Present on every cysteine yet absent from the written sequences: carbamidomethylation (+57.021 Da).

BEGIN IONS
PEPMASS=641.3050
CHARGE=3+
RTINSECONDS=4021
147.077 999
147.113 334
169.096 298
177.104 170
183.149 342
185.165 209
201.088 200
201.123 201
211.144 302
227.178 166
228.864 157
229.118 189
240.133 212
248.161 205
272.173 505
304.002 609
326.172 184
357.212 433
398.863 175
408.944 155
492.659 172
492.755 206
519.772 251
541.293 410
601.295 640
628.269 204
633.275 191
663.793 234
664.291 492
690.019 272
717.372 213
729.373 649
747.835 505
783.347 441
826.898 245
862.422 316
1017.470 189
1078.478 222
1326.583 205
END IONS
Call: WLN[Deamidated]VHYHCSGAPAAPLQ
P(correct): 65%
Precursor neutral mass: 1920.893 Da
What each peak is:
147.077 → y1
272.173 → a2
747.835 → b13++
783.347 → b14++
357.212 → y3
663.793 → b11++
240.133 → int. APA
1326.583 → b11
628.269 → b10++
326.172 → b5++

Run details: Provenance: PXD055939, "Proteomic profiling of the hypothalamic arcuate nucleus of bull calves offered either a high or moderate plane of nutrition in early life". Sample organism: Bos taurus. Conditions of this sample: material: hypothalamic arcuate nucleus. Cleaved with trypsin. Data were collected with HCD fragmentation on Q Exactive HF.